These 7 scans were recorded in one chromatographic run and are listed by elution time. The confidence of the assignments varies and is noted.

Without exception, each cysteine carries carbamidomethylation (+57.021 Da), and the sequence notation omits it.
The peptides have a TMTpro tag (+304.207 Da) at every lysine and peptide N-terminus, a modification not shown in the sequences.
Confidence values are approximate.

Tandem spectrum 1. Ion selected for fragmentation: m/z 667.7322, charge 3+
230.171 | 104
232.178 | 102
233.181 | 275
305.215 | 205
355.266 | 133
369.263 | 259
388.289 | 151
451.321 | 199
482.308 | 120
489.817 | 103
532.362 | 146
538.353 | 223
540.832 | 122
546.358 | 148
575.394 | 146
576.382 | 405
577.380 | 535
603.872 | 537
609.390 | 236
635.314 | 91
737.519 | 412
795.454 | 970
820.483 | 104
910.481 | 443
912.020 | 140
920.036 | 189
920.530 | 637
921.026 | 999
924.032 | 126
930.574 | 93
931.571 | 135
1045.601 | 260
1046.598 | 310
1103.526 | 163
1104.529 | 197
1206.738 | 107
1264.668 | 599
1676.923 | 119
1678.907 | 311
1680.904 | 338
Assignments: y1+ +K (451.32), y6+ (820.48), y10+ (1264.67), b1+ +K (737.52), b1++ (369.26), b4++ +LDD (540.83), tag ion (305.22)
Top candidate: KLDDTPSGAGK
Assignment confidence: 0.75
Alternatives: KPSGLNGEASK as its M+1 isotope, probability 0.10

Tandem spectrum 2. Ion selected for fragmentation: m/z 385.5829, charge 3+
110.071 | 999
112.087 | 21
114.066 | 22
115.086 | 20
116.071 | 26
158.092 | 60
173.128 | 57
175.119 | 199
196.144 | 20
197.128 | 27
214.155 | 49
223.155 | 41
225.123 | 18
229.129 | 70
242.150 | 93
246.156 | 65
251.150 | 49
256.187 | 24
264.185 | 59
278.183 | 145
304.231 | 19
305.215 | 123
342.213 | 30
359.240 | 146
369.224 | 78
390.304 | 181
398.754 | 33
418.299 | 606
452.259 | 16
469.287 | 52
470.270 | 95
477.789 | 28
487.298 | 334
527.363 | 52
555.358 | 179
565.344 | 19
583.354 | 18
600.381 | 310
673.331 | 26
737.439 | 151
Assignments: y1+ +R (175.12), y2+ +A (246.16), y3+ +I (359.24), y4+ +Q (487.30), y5+ +L (600.38), y6+ +H (737.44), y6++ (369.22), b1+ +I (418.30), b2+ +H (555.36), b2++ (278.18), b4++ +LQ (398.75), y1-NH3+ (158.09), y2-NH3+ (229.13), y3-NH3+ (342.21), y4-H2O+ (469.29), y4-NH3+ (470.27), y5-NH3+ (583.35), a1+ (390.30), a2+ (527.36), int(LQ-CO) (214.16), int(HL-CO) (223.16), int(LQ) (242.15), int(HL) (251.15), H immonium (110.07), R-NH3 immonium (112.09), tag ion (305.22)
Top candidate: IHLQIAR
Assignment confidence: 0.99
Formula: C46[13C]7H92N14[15N]2O12; Stretches of unproven order: none

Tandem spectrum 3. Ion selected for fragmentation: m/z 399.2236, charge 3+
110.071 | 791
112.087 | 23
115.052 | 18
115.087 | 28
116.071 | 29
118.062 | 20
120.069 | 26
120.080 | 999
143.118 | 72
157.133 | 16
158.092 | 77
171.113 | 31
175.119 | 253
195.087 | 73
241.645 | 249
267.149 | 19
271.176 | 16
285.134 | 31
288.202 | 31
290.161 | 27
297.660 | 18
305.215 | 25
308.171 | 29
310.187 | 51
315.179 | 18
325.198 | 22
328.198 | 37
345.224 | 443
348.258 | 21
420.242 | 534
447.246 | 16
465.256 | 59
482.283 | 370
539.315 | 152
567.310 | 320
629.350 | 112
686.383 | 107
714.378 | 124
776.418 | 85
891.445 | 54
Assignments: y1+ +R (175.12), y2+ +L (288.20), y3+ +G (345.22), y4+ +H (482.28), y4++ (241.65), y5+ +F (629.35), y5++ (315.18), y6+ +F (776.42), b1+ +D (420.24), b2+ +F (567.31), b3+ +F (714.38), y1-NH3+ (158.09), y2-NH3+ (271.18), y3-NH3+ (328.20), y4-NH3+ (465.26), a2+ (539.32), a3+ (686.38), int(GL-CO) (143.12), int(GL) (171.11), int(HG) (195.09), int(FH) (285.13), int(HGL) (308.17), H immonium (110.07), R-NH3 immonium (112.09), F immonium (120.08), tag ion (305.22)
Top candidate: DFFHGLR
Assignment confidence: 0.99
Formula: C50[13C]7H83N13[15N]2O13; Stretches of unproven order: none

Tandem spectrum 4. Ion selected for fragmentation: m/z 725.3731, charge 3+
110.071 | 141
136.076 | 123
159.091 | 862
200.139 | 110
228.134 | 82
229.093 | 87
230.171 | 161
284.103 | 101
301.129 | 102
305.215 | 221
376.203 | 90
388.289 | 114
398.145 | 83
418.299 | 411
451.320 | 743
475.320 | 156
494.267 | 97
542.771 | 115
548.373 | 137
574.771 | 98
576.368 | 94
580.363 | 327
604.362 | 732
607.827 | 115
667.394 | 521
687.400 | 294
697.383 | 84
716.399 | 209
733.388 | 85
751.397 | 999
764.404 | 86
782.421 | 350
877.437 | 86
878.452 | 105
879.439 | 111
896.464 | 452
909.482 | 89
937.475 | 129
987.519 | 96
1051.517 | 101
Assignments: y1+ +K (451.32), y2+ +E (580.36), y3+ +S (667.39), y4+ +D (782.42), y5+ +N (896.46), b1+ +L (418.30), b2+ +G (475.32), b3+ +E (604.36), b4+ +M[+15.9949] (751.40), b5+ +W (937.48), b6+ +N (1051.52), y4-H2O+ (764.40), y5-H2O+ (878.45), y5-NH3+ (879.44), b4-CH4SO+ (687.40), b4-H2O+ (733.39), b6-CH4SO+ (987.52), a3+ (576.37), a5+ (909.48), int(NL-CO) (200.14), int(NL) (228.13), int(NN) (229.09), int(WN) (301.13), W immonium (159.09), tag ion (305.22)
Top candidate: LGEM[+15.9949]WNNLNDSEK
Assignment confidence: 0.99
Formula: C81[13C]14H150N20[15N]4O31S; Stretches of unproven order: N7-L8

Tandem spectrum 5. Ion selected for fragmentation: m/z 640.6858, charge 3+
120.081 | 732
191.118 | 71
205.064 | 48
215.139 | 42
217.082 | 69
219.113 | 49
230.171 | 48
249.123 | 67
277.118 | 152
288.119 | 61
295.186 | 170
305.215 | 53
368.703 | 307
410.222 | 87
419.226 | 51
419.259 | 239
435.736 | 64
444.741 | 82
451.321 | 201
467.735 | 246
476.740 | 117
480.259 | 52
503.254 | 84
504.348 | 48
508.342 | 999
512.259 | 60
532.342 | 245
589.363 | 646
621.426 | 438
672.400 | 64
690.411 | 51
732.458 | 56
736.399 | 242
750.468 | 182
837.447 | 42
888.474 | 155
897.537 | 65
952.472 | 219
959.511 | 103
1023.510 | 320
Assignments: y1+ +K (451.32), y2+ +G (508.34), y3+ +L (621.43), y4+ +E (750.47), y5+ +F (897.54), b1+ +N (419.26), b2+ +L (532.34), b3+ +G (589.36), b4+ +M[+15.9949] (736.40), b5+ +T (837.45), b6+ +D (952.47), b7+ +A (1023.51), y4-H2O+ (732.46), b4-CH4SO+ (672.40), b6-CH4SO+ (888.47), b7-CH4SO+ (959.51), a2+ (504.35), int(AF-CO) (191.12), int(GM[+15.9949]) (205.06), int(TD) (217.08), int(AF) (219.11), int(FE-CO) (249.12), int(FE) (277.12), int(TDA) (288.12), F immonium (120.08), tag ion (305.22)
Top candidate: NLGM[+15.9949]TDAFELGK
Assignment confidence: 0.99
Formula: C72[13C]14H140N16[15N]4O26S; Stretches of unproven order: none

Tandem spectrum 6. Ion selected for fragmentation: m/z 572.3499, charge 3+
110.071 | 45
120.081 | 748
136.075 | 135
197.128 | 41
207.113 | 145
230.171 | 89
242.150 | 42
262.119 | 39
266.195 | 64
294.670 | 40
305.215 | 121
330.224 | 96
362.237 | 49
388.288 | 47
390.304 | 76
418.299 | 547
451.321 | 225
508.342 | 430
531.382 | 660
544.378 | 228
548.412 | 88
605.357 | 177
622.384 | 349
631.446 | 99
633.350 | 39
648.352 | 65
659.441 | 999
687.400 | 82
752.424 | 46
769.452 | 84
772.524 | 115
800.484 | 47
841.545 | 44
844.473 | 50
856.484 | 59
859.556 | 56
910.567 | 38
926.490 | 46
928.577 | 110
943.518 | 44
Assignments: y1+ +K (451.32), y2+ +G (508.34), y3+ +N (622.38), y4+ +F (769.45), y5+ +S (856.48), y6+ +S (943.52), b1+ +L (418.30), b2+ +L (531.38), b3+ +Q (659.44), b4+ +I (772.52), b5+ +S (859.56), y3-NH3+ (605.36), y4-NH3+ (752.42), y6-NH3+ (926.49), b5-H2O+ (841.55), b6-H2O+ (928.58), a1+ (390.30), a3+ (631.45), int(LQ) (242.15), int(FN) (262.12), F immonium (120.08), tag ion (305.22)
Top candidate: LLQISSFNGK
Assignment confidence: 0.99
Formula: C66[13C]14H133N15[15N]4O21; Stretches of unproven order: none

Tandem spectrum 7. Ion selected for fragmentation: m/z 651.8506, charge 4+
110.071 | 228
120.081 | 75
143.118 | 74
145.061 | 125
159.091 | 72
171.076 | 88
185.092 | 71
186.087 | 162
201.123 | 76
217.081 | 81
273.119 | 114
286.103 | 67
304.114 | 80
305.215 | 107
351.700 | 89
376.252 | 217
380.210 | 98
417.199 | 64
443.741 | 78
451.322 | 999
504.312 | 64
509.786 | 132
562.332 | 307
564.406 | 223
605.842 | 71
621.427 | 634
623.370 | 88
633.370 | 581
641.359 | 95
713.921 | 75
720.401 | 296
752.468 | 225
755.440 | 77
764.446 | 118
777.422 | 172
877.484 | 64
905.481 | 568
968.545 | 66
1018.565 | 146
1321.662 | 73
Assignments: y1+ +K (451.32), y2+ +L (564.41), y3+ +G (621.43), y4+ +M (752.47), y6+ +SE (968.55), b1+ +A (376.25), b2+ +W (562.33), b3+ +A (633.37), b4+ +S (720.40), b5+ +G (777.42), b6+ +Q (905.48), b7+ +L (1018.57), b10+ +STD (1321.66), a6+ (877.48), int(SG) (145.06), int(GQ) (186.09), int(LS) (201.12), int(TD) (217.08), int(SGQ) (273.12), int(STD-H2O) (286.10), int(STD) (304.11), int(LSTD) (417.20), W immonium (159.09), tag ion (305.22)
Top candidate: AWASGQLSTDITTSEMGLK
Assignment confidence: 0.99
Formula: C101[13C]14H188N24[15N]4O37S; Stretches of unproven order: S8-D10, I11-T13, S14-E15

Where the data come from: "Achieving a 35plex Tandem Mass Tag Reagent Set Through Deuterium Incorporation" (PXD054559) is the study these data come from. Material from Homo sapiens was analysed. Proteolysis: trypsin. Fragmentation mode: HCD.